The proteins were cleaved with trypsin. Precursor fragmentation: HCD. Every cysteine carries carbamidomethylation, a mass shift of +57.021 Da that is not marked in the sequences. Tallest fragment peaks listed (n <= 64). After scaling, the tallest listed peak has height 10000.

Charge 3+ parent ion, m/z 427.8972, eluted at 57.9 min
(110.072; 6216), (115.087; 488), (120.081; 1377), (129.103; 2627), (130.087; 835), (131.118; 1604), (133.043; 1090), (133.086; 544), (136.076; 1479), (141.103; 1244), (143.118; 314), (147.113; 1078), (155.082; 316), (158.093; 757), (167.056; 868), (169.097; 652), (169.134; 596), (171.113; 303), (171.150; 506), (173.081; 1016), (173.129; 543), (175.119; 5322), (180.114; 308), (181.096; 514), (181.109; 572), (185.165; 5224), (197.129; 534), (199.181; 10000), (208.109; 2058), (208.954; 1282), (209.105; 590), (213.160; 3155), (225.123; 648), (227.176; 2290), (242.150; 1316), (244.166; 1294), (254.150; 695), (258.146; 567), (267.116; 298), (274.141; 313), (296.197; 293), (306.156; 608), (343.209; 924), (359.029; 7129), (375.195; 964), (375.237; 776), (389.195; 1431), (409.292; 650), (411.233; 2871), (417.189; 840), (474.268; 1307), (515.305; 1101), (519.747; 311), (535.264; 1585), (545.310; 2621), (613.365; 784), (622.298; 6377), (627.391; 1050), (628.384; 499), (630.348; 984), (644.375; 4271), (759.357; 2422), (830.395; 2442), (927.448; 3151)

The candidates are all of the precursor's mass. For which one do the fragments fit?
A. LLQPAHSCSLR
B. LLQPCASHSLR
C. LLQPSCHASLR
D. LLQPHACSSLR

Choice A, LLQPAHSCSLR. Looking at matched b and y ions, we get 8 for A, 5 for B, 5 for C and 6 for D.

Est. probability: 0.99
Fragment matches:
mz,ion
199.181,a2
622.298,y5
110.072,immonium H
175.119,y1
927.448,y8
830.395,y7
759.357,y6
227.176,b2
535.264,y4
133.043,immonium C(cam)
375.237,y3
158.093,y1-NH3
306.156,int(PAH)
519.747,y9-NH3²⁺